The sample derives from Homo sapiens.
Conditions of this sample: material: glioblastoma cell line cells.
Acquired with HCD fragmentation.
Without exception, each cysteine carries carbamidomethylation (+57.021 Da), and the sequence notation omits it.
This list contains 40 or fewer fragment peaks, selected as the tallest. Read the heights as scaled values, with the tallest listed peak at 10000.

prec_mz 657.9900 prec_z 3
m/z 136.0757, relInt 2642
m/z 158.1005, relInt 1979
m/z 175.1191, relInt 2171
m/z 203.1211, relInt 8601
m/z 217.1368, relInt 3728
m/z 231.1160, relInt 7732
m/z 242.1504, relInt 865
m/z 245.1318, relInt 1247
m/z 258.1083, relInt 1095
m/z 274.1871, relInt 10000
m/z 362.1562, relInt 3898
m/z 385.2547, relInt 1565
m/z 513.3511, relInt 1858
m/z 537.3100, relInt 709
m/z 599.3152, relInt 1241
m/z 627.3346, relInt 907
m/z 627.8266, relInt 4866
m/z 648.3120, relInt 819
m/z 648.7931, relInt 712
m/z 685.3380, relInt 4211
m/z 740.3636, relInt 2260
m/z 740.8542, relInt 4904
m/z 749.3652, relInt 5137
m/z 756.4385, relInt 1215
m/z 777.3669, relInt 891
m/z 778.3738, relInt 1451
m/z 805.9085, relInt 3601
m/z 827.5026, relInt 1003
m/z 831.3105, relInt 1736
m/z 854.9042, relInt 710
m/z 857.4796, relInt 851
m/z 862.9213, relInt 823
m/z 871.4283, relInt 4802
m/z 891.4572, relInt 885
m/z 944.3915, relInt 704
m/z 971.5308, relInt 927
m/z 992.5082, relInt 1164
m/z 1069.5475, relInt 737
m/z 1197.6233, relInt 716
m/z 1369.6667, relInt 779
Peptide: MVMIQDGPQ(+0.98)NTGADKPLR [80%]; or MVMIQDGPQN(+0.98)TGADKPLR [20%]
The doubt is over which residue is modified.
Protein match: Far upstream element-binding protein 1 (FUBP1, Q96AE4)
Protein positions: 219-236
Measured neutral mass: 1970.948 Da
Ions assigned under the best match:
203.1211,a2
231.1160,b2
749.3652,y14++
740.8542,y14-NH3++
627.8266,y12++
871.4283,y16++
685.3380,y13++
362.1562,b3
217.1368,internal-MI-CO
805.9085,y15++
740.3636,y14-H2O++
175.1191,y1
513.3511,y4
385.2547,y3
245.1318,internal-MI
599.3152,y11++
756.4385,y7
971.5308,y9
242.1504,internal-IQ
857.4796,y8
862.9213,y16-NH3++
1369.6667,y13
1197.6233,y11